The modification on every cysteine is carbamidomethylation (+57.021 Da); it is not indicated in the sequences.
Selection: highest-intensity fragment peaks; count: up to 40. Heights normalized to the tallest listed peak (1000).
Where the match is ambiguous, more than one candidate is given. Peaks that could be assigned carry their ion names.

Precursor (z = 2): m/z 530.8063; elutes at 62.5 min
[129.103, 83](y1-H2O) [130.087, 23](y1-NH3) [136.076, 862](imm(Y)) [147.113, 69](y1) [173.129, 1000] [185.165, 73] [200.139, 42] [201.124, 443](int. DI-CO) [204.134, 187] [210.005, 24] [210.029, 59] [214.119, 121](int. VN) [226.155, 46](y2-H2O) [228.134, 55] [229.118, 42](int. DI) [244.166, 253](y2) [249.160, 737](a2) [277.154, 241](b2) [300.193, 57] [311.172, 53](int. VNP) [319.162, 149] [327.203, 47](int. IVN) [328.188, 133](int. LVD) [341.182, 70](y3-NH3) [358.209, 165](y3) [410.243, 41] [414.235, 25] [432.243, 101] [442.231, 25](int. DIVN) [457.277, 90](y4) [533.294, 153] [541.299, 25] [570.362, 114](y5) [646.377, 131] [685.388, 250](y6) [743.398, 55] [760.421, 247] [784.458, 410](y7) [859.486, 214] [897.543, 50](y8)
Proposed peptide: YLVDIVNPK (prob. 0.99)
PTMs: none; Molecular formula: C50H81N11O14; Calculated monoisotopic mass: 1059.5964 Da; Precursor error: +1.5 ppm; Matched intensity: 62%; Cleavages seen: 8 of 8; Source protein: UDP-N-acetylmuramoyl-tripeptide--D-alanyl-D-alanine ligase (murF, Q182Y9); Taxon: Clostridioides difficile; Measured neutral mass: 1059.598 Da; Order not fixed by the main ion series: none

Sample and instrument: Sample source (organism): Clostridioides difficile 630. Sample details: strain: 630; material: spores; extract: total spore proteins, urea 8 M. The peptides come from proteins digested with trypsin. The instrument was Q Exactive HF, and the fragmentation method was HCD.